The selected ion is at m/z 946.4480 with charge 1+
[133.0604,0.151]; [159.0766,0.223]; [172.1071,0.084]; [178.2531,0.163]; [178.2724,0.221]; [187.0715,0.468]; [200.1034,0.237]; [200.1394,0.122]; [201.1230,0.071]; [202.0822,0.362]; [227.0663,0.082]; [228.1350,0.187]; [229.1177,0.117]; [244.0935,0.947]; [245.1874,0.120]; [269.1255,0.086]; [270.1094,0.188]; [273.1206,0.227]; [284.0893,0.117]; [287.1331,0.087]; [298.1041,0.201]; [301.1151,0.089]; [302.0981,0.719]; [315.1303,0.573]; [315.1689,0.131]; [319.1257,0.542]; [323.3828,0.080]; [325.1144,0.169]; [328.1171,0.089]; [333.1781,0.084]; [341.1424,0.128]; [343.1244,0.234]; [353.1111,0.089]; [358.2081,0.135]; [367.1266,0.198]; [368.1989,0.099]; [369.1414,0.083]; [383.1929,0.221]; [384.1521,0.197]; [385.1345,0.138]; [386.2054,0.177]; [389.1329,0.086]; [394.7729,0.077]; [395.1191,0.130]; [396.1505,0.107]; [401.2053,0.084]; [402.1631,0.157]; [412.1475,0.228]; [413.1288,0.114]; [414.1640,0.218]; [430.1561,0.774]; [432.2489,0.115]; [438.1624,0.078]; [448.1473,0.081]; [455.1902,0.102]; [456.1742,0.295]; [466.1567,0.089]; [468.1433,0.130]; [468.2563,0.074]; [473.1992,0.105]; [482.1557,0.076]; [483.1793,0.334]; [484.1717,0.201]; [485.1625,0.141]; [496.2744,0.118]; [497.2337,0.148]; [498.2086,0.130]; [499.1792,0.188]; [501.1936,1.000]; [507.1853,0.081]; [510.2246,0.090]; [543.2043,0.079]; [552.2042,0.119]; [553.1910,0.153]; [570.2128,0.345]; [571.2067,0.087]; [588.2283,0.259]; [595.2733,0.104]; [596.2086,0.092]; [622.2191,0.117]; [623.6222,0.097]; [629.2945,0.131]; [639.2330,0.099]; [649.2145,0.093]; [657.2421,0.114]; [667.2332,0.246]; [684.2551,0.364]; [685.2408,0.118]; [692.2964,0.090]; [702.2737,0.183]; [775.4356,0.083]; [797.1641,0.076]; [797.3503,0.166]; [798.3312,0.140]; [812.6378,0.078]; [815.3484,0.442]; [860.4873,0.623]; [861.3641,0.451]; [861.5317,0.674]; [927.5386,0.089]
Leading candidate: DADQASNIL
Confidence: confident
Other candidates: -
Precursor mass error: +0.4 ppm
Intensity explained: 39%
Backbone bonds with an ion: 7 of 8
Organism: Homo sapiens
Measured neutral mass: 945.441 Da
Order taken from the database: D1-A2
Fragment matches:
a2: 159.0766
b2: 187.0715
y2: 245.1874
int QAS-H2O: 269.1255
int ASN: 273.1206
int QAS: 287.1331
b3: 302.0981
int ADQ: 315.1303
int SNI: 315.1689
int ASNI: 386.2054
a4: 402.1631
b4-H2O: 412.1475
b4-NH3: 413.1288
b4: 430.1561
a5: 473.1992
b5-H2O: 483.1793
b5-NH3: 484.1717
b5: 501.1936
b6-H2O: 570.2128
b6-NH3: 571.2067
b6: 588.2283
b7-H2O: 684.2551
b7-NH3: 685.2408
b7: 702.2737
b8-H2O: 797.3503
b8-NH3: 798.3312
b8: 815.3484

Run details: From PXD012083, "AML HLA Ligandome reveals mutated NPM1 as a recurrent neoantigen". The sample was obtained from Homo sapiens. Sample details: clinical group: acute myeloid leukemia; extract: HLA-bound peptides (immunoprecipitation). Protease digestion: not performed. Fragmentation was carried out by HCD.